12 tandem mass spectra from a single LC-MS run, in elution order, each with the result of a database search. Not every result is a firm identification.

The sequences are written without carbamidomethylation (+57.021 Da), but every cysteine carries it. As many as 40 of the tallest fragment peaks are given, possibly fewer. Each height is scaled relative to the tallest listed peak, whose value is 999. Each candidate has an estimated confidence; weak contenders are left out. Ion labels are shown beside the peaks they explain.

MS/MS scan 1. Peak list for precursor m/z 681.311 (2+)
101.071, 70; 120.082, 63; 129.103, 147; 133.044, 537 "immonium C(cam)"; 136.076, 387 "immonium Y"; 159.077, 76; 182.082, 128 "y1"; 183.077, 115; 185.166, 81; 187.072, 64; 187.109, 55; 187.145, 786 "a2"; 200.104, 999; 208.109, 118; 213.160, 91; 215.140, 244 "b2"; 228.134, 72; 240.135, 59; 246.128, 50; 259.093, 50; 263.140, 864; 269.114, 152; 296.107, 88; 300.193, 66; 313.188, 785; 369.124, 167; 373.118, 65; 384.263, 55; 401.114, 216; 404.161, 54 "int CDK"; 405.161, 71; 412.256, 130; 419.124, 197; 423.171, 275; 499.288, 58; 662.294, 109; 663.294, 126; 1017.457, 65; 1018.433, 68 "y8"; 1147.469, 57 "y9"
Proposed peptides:
- TIEGVCDKNYY, 80%

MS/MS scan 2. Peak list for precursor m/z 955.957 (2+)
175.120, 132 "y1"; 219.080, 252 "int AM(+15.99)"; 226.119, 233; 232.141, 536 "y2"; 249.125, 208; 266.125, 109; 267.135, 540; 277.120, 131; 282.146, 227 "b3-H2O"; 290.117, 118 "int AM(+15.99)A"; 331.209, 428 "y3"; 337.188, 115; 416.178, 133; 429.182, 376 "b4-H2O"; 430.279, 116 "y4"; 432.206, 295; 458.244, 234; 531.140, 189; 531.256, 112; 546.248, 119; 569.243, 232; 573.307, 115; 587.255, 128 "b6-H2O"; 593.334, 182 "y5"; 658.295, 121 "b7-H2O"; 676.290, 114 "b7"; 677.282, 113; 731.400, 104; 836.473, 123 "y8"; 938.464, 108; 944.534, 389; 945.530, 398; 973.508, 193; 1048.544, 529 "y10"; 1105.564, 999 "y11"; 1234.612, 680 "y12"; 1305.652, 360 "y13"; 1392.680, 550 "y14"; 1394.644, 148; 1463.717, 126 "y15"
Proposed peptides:
- EVAM(+15.99)ASAEGPDGSVYVVGR via the M+1 peak, 99%
PTMs: oxidation on M4
Molecular formula: C80H128N22O30S
Share of listed intensity explained: 59%
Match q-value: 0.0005
From protein: SCP domain-containing protein (NEMVEDRAFT_v1g214210, A7SLP0)
Protein positions: 109-127
Residues the ladder does not order: E1-M4, P10-D11, G12-V14

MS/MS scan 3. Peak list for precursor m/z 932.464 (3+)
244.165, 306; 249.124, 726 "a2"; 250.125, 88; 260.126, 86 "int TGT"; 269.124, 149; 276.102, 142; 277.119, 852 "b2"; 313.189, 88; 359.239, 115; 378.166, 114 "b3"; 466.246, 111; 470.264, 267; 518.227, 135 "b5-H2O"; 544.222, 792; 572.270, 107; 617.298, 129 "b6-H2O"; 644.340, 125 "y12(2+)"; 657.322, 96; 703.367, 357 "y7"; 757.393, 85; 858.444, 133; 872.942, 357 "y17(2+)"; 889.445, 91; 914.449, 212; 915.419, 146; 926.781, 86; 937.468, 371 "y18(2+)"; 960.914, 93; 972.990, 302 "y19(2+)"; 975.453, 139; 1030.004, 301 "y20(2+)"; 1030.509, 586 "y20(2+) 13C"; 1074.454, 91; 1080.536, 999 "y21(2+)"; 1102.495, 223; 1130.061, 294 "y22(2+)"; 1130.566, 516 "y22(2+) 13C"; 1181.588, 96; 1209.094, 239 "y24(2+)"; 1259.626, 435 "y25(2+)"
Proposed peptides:
- FETGTVTNAEGSVVDRDEALPTTGTAR via the M+1 peak, 90%
PTMs: none
Molecular formula: C116H188N34O46
Share of listed intensity explained: 65%
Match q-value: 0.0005
From protein: Uncharacterized protein (NEMVEDRAFT_v1g197490, A7RI76)
Protein positions: 354-380
Residues the ladder does not order: F1-E2, G4-T5, G11-D15, R16-L20, P21-R27

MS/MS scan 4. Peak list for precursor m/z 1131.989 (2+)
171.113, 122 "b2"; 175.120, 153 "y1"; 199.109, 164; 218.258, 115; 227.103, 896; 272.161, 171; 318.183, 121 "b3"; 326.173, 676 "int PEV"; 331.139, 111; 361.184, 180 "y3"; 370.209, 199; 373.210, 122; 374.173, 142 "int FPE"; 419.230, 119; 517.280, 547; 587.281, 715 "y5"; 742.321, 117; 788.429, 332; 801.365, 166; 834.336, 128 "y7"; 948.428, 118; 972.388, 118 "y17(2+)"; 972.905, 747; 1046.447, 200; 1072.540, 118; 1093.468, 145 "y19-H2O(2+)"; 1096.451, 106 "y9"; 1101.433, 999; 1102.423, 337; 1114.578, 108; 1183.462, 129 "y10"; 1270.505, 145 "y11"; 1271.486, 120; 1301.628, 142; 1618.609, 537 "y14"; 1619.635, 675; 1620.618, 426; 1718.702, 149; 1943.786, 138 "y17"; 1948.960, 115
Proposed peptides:
- GIFPEVSTCSSDFSCPEGER via the M+2 peak, 99%
PTMs: only the fixed ones
Molecular formula: C94H141N25O36S2
Share of listed intensity explained: 33%
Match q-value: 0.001
From protein: Uncharacterized protein (NEMVEDRAFT_v1g240491, A7RT60)
Residues the ladder does not order: G1-I2, P4-V6, S7-C9, D12-F13, S14-C15, P16-E17, G18-E19

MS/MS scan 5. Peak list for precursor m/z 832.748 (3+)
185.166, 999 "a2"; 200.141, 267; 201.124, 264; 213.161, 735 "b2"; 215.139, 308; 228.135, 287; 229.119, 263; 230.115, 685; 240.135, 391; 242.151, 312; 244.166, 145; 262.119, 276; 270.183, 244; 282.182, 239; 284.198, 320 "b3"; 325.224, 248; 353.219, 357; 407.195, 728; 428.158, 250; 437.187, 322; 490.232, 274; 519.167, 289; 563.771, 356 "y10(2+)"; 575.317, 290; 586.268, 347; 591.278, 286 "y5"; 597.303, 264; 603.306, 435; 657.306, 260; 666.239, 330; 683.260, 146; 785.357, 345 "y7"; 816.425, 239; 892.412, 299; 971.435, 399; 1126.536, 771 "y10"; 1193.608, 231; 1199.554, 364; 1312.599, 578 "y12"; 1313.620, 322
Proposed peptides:
- VLANSEVVEELGEPIMGHGEETR via the M+1 peak, 90%
PTMs: none
Molecular formula: C105H171N29O39S
Share of listed intensity explained: 30%
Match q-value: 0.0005
From protein: Mitochondrial import inner membrane translocase subunit Tim21 (NEMVEDRAFT_v1g245816, A7SK73)
Protein positions: 159-181
Residues the ladder does not order: V1-L2, N4-L11, G12-E13, P14-M16, G17-H18, G19-R23

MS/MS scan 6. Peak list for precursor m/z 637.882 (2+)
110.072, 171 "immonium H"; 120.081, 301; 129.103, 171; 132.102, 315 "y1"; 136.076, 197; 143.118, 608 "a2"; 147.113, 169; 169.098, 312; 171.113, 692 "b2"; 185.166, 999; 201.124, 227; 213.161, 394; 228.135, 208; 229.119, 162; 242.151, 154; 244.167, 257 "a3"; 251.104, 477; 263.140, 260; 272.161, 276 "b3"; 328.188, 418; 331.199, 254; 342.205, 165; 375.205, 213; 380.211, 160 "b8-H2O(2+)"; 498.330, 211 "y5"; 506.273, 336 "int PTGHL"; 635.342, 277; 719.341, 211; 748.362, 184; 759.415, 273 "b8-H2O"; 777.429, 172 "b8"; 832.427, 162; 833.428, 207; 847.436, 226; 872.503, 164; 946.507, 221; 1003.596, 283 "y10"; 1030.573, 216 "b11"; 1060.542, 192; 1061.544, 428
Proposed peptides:
- GLTPTGHLPVGLL, 70%

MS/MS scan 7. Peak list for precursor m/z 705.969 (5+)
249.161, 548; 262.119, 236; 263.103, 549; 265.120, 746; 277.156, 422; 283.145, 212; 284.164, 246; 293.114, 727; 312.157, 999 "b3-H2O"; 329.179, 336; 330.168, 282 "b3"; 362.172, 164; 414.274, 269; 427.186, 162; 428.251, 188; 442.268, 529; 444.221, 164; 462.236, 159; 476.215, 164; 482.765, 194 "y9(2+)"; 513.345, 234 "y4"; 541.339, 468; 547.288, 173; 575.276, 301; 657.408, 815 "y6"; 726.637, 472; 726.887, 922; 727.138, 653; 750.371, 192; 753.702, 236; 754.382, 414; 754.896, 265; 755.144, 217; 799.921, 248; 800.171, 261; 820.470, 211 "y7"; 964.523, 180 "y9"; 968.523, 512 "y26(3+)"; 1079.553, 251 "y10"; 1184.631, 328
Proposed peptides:
- DTIYEPTVLDRESQKLEESLVDGSYGSIRPK via the M+1 peak, 90%
PTMs: none
Molecular formula: C153H246N40O55
Share of listed intensity explained: 25%
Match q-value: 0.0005
From protein: CEP250 coiled coil domain-containing protein (NEMVEDRAFT_v1g165346, A7S1K9)
Protein positions: 537-567
Residues the ladder does not order: D1-I3, Y4-E5, P6-V21, G23-S24, G26-S27, I28-K31

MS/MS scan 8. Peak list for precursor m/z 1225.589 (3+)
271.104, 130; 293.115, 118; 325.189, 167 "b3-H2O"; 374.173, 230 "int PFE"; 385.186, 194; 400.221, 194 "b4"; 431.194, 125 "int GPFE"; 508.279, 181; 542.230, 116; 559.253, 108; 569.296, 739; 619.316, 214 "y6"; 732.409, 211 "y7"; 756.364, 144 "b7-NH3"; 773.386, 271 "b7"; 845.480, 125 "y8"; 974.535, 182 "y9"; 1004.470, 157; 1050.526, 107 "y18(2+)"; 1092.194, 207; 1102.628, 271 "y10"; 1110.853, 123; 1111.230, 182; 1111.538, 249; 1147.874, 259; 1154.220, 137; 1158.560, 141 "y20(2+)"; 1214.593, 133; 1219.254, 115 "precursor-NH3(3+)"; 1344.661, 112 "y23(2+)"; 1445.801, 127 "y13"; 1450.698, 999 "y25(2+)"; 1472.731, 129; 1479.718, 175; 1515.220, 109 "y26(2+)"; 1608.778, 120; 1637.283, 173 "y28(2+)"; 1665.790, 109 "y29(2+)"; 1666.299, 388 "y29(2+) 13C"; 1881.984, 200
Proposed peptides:
- ITQGPFEPDMIQSEHCIEDETIKEILAQSASR via the M+2 peak, 90%
PTMs: only the fixed ones
Molecular formula: C156H250N42O56S2
Share of listed intensity explained: 55%
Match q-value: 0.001
From protein: Peptidase M24 domain-containing protein (NEMVEDRAFT_v1g171629, A7SKM1)
Protein positions: 336-367
Residues the ladder does not order: I1-Q3, P5-F6, P8-D9, M10-Q12, S13-E14, H15-D19, E20-I22, A27-R32

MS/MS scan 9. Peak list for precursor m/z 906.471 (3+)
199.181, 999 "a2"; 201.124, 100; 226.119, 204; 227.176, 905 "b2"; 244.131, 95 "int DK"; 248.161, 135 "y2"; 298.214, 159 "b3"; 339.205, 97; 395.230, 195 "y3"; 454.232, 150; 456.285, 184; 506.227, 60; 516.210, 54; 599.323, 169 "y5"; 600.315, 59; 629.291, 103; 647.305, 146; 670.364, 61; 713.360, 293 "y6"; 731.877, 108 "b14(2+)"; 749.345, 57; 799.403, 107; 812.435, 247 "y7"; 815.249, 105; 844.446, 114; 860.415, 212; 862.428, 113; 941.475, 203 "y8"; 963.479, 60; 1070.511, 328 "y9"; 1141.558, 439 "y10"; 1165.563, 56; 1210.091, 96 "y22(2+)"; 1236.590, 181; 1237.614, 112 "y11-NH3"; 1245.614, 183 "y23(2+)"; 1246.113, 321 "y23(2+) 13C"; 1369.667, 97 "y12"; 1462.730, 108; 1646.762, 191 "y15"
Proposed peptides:
- ILASDTLDKIGGYDIAEEVNGFFTK via the M+1 peak, 99%
PTMs: none
Molecular formula: C123H190N28O41
Share of listed intensity explained: 69%
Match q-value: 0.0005
From protein: Fibronectin type-III domain-containing protein (NEMVEDRAFT_v1g242265, A7S1W3)
Protein positions: 1349-1373
Residues the ladder does not order: S4-I10, G11-Y13, G21-F22, T24-K25

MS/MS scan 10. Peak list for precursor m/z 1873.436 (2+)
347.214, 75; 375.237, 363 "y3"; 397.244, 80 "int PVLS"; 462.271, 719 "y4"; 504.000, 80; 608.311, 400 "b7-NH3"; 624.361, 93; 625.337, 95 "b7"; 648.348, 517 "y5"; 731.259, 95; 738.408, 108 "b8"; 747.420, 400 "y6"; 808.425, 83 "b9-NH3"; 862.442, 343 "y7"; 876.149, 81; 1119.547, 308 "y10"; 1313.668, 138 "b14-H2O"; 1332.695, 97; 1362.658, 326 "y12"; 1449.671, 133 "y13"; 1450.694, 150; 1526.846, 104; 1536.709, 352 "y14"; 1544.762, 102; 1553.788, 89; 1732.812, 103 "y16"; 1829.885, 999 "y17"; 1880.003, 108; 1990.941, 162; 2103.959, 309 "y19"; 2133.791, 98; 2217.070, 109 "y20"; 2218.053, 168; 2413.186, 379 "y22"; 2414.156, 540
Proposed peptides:
- SNGLGPVLSGNTSFPVINCPPVSSGWGAEDVWSSLR via the M+2 peak, 85%
PTMs: only the fixed ones
Molecular formula: C165H251N45O53S
Share of listed intensity explained: 75%
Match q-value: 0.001
From protein: PurE domain-containing protein (NEMVEDRAFT_v1g142804, A7T273)
Protein positions: 329-364
Residues the ladder does not order: S1-V7, S9-F14, P15-V16, N18-C19, P21-V22, G25-W26, G27-E29, S34-R36

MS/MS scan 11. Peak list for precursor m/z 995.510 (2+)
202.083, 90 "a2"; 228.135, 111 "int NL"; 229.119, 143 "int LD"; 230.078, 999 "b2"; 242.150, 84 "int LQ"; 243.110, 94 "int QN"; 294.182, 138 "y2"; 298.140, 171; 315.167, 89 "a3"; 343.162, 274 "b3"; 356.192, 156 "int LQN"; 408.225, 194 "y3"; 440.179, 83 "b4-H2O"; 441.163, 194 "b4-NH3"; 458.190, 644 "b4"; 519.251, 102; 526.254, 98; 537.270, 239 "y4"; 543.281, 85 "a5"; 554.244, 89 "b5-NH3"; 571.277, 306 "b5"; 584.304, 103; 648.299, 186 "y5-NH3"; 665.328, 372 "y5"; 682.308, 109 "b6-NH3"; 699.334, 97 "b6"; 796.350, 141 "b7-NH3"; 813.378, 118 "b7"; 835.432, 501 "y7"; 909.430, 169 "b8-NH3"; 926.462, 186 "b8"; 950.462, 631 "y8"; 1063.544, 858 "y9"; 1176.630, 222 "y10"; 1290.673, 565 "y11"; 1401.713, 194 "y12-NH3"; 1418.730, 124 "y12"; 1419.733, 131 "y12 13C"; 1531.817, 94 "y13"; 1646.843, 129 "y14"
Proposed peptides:
- DNLDLQNIIDGIQENFK via the M+1 peak, 99%
PTMs: none
Molecular formula: C86H137N23O31
Share of listed intensity explained: 95%
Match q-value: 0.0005
From protein: Tetraspanin (NEMVEDRAFT_v1g106390, A7S6C1)
Protein positions: 133-149
Residues the ladder does not order: D1-N2, G11-I12, F16-K17

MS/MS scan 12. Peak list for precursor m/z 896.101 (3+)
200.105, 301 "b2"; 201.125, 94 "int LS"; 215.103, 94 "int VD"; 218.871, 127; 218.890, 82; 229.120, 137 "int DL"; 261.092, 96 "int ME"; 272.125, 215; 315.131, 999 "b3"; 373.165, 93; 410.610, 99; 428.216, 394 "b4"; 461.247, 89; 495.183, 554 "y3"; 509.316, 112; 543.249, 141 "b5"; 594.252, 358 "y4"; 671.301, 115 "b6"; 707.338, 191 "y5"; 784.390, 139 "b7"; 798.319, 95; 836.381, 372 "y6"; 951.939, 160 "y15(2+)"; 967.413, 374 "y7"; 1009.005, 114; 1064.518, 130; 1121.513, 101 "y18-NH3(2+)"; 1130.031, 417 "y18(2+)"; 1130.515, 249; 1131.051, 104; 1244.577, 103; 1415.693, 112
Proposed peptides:
- (+43.01)-GVDLDQLLDLSHEQLMELVCCR, 90%
PTMs: carbamylation on the N-terminus
Molecular formula: C111H184N32O39S3
Share of listed intensity explained: 74%
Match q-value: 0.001
From protein: 40S ribosomal protein S15 (NEMVEDRAFT_v1g181408, A7RS93)
Protein positions: 23-44
Residues the ladder does not order: G1-V2, L8-L15, C20-R22

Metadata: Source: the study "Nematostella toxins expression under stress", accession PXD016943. Derived from Nematostella vectensis. The study asks how abiotic stress affects venom (toxin) production in the sea anemone Nematostella vectensis from populations along a latitudinal cline. For proteomics, female polyps from a Massachusetts and a North Carolina population were exposed to a combined stress (heat, salinity, UV) or kept at control conditions, and their proteomes were compared by label-free quantification, with control and stress samples run in pairs and technical triplicates. Experimental condition: material: whole polyps (3 females pooled); strain: North Carolina population; treatment: control (20 °C, normal conditions). Digested with trypsin. The fragmentation method was HCD, and the measurements were made on Q Exactive.